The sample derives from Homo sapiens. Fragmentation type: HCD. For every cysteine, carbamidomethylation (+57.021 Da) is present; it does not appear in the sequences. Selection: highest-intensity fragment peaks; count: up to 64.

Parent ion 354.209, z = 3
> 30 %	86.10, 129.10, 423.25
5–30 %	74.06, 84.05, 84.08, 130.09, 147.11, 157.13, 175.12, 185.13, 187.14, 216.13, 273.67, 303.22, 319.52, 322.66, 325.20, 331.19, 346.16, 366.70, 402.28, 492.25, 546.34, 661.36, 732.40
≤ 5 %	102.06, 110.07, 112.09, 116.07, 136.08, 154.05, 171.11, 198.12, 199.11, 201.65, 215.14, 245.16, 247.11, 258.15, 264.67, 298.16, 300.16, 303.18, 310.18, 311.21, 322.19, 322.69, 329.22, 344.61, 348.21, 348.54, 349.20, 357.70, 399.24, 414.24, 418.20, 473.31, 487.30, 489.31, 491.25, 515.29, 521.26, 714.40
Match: SKIADGSVKR 99%
PTMs: none | Calculated monoisotopic mass: 1059.6037 Da | Explained intensity: 59% | Bonds covered: 9 of 9 | Stretches of unproven order: none
Matched peaks:
175.12,y1
303.22,y2
402.28,y3
201.65,y3(2+)
489.31,y4
245.16,y4(2+)
546.34,y5
273.67,y5(2+)
661.36,y6
331.19,y6(2+)
732.40,y7
366.70,y7(2+)
423.25,y8(2+)
325.20,y9(3+)
216.13,b2
329.22,b3
258.15,b5(2+)
264.67,y5-H2O(2+)
357.70,y7-H2O(2+)
414.24,y8-H2O(2+)
198.12,b2-H2O
199.11,b2-NH3
311.21,b3-H2O
348.21,p-H2O(3+)
348.54,p-NH3(3+)
157.13,internal IA-CO
185.13,internal IA
300.16,internal IAD
84.08,imm K-NH3
86.10,imm L/I
112.09,imm R-NH3